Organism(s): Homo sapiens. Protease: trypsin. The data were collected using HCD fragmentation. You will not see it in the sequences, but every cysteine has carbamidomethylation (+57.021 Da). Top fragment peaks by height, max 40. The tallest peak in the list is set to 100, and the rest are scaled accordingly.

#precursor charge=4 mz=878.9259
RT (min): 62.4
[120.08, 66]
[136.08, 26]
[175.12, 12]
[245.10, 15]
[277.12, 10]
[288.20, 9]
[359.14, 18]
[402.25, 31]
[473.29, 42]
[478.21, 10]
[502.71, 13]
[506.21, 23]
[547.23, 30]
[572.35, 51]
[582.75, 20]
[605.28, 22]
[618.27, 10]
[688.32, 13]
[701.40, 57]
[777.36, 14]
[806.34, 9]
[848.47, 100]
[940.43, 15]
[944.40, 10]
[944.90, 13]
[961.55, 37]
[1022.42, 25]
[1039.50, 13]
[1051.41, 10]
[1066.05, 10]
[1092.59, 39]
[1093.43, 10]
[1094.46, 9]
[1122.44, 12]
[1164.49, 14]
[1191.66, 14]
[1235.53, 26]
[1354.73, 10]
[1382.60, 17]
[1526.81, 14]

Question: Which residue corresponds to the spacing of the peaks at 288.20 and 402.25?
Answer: The step is 114.05; asparagine (N) has residue mass 114.04 and matches it.

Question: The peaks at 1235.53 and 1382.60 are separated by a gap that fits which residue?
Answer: Difference 147.07, in line with phenylalanine (F) (residue mass 147.07).

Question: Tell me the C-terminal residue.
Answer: Arginine, i.e. R.

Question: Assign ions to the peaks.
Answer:
175.12,y1+
288.20,y2+
402.25,y3+
473.29,y4+
572.35,y5+
701.40,y6+
848.47,y7+
961.55,y8+
1092.59,y9+
1191.66,y10+
1354.73,y11+
1526.81,y13+
1066.05,y18++
806.34,b7+
1022.42,b9+
1164.49,b11+
1235.53,b12+
1382.60,b13+
245.10,int. PM(+15.99)
277.12,int. FE
359.14,int. PM(+15.99)N
506.21,int. FPM(+15.99)N
605.28,int. PM(+15.99)NFV
120.08,imm. F
136.08,imm. Y

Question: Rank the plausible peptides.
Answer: IPDDMSFSEAAAFPM(+15.99)NFVTAYVMLFEVANLR 99%